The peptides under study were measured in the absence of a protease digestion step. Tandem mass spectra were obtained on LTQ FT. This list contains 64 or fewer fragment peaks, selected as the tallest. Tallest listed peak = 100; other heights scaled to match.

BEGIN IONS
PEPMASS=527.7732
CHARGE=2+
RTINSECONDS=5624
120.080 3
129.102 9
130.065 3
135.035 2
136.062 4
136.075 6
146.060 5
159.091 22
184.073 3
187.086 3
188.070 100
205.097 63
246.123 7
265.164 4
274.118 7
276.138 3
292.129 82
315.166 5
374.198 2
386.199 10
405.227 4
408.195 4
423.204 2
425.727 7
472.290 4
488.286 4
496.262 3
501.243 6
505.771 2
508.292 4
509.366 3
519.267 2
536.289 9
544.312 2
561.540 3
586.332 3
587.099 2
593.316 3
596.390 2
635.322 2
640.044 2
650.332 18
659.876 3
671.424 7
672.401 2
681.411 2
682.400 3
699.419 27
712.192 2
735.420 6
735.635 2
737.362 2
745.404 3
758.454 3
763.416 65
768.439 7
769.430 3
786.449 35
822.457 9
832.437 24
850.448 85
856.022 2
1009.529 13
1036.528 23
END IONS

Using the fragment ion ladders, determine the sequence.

Given a precursor m/z of 527.7732 and a charge of 2+, the neutral mass equals 1053.532 Da.

The b-ion series, read from the N-terminus, with a start of 1.007 (one proton):
b2 276.138: +275.131 = possibly F + Q, or K + M(+15.99)
b3 423.204: +147.066 = F
b4 536.289: +113.085 = L/I
b5 593.316: +57.027 = G
b6 650.332: +57.016 = G
b7 763.416: +113.084 = L/I
b8 850.448: +87.032 = S
From the last b ion to the whole peptide (MH+, less water): 186.08 = W

That gives [275.131 Da]FLGGLSW; these steps do not settle the rest. Any L could be I.

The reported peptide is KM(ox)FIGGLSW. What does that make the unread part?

275.131 Da is KM(ox), whose residues add up to 275.130.
Its calculated mass is 1053.532 Da, and the precursor gives 1053.532.

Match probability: 99%
What each peak is: imm. F 120.080, imm. W 159.091, y1-H2O 187.086, y1 205.097, y2-H2O 274.118, b2 276.138, y2 292.129, internal GGLS 315.166, internal M(ox)FI 408.195, b3 423.204, b8 2+ 425.727, b4-CH4SO 472.290, y5-H2O 501.243, a4 508.292, b4 536.289, b6-CH4SO 586.332, b5 593.316, b6 650.332, b7-CH4SO 699.419, a7 735.420, b7-H2O 745.404, b7 763.416, b8-CH4SO 786.449, a8 822.457, b8-H2O 832.437, b8 850.448